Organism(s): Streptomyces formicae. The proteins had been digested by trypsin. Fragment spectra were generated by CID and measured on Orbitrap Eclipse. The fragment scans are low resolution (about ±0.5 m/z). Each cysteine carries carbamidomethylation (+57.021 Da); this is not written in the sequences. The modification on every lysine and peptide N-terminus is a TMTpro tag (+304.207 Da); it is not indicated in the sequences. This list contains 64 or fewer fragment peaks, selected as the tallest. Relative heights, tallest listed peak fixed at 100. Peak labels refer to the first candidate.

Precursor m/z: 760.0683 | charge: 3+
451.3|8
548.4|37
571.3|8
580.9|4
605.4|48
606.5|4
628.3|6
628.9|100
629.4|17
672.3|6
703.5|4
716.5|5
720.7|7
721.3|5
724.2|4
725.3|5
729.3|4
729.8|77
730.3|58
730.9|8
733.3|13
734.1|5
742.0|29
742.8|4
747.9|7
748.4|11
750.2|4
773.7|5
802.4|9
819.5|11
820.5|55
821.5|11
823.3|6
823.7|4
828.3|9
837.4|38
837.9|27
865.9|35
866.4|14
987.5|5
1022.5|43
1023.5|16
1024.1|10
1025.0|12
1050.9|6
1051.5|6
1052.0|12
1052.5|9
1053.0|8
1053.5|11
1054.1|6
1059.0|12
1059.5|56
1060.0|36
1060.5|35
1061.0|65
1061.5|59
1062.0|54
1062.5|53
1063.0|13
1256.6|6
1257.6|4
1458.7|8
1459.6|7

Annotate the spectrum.
451.3 is y1, 605.4 is y3, 733.3 is y4, 820.5 is y5, 1022.5 is y7, 819.5 is b5, 571.3 is b8++, 1256.6 is b9, 628.9 is b9++, 672.3 is b10++, 1458.7 is b11, 729.8 is b11++, 837.4 is b13++, 716.5 is y4-NH3, 828.3 is b13-H2O++, 548.4 is y2 or b2, 802.4 is b5-NH3 or y5-H2O, 865.9 is y14++ or b14++, 606.5 is y3 M+1, 821.5 is y5 M+1, 1023.5 is y7 M+1, 1257.6 is b9 M+1

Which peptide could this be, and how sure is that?
SRPSSPPQDSDSQGPK
ID confidence: 0.99
Not ruled out: none found